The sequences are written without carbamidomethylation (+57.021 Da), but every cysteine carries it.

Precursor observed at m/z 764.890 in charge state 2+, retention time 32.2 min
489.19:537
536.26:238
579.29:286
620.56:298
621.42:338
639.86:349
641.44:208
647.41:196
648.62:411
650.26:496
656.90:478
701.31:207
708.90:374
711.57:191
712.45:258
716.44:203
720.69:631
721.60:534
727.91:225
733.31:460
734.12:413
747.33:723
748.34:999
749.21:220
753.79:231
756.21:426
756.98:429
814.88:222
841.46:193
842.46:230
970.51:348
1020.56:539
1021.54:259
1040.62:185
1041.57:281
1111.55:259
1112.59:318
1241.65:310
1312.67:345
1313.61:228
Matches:
1. RALSAAAAEGAAAEAQA [90%]
Explained intensity: 15%; Species: Chlamydomonas reinhardtii
Peak assignments: 489.19 is y5; 641.44 is b7; 712.45 is b8; 841.46 is b9; 1040.62 is b12; 1111.55 is b13; 756.21 is parent-H2O^2

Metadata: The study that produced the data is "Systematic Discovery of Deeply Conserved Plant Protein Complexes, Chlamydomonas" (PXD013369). The biological source of the sample is Chlamydomonas reinhardtii. Sample details: run type: fraction series; material: whole cells; fraction: 50. Proteolysis was carried out with trypsin. Fragment ions were generated by CID. Fragment tolerance: 0.5 m/z.